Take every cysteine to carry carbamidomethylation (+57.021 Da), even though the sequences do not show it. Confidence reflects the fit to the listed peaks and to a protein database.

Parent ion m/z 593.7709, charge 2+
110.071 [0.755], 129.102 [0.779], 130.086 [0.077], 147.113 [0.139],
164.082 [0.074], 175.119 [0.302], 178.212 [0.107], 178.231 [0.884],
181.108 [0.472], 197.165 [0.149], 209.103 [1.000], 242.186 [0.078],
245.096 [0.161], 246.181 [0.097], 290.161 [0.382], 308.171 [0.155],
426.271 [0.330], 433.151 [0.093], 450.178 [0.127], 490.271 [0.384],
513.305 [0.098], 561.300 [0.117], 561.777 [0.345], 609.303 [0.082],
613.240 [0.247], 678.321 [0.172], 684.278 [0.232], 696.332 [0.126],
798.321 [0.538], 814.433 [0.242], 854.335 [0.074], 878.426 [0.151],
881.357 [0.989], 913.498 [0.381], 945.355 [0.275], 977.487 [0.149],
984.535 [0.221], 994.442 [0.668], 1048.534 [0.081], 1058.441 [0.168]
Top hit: KLM(ox)NAYCDR
Confidence: confident, 99%
Formula: C48H79N15O16S2 | Theoretical neutral mass: 1185.5271 Da | Mass error: +0.2 ppm | Intensity explained: 31% | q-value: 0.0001 | Neutral mass: 1185.527 Da | Order taken from the database: C7-D8
Peaks accounted for: 175.119 -> y1; 242.186 -> b2; 433.151 -> y3-NH3; 450.178 -> y3; 613.240 -> y4; 684.278 -> y5; 798.321 -> y6; 881.357 -> y7-CH4SO; 945.355 -> y7; 994.442 -> y8-CH4SO; 1058.441 -> y8

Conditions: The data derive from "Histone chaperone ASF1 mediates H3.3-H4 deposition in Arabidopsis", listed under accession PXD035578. The specimen is from Arabidopsis thaliana. Experimental condition: strain: Col-0; method: IP-MS, 140 min gradient, Orbitrap. Protease for the digest: trypsin. Tandem mass spectra were obtained by HCD.